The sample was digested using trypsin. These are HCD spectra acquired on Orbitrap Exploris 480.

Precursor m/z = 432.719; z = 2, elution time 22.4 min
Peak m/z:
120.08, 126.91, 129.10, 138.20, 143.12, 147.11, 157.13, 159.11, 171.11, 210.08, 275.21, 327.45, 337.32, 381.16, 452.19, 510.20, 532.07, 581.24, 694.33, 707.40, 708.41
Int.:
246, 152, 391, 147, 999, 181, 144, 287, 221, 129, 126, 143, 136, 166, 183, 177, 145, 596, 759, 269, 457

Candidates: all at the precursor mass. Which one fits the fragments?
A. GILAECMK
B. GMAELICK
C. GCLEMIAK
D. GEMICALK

(A)
How many b and y ions does each candidate match? 6 for A, 1 for B, 1 for C and 1 for D.

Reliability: secure, 99%
Ion assignments: 129.10 is y1-H2O, 143.12 is a2, 147.11 is y1, 171.11 is b2, 381.16 is y3, 510.20 is y4, 581.24 is y5, 694.33 is y6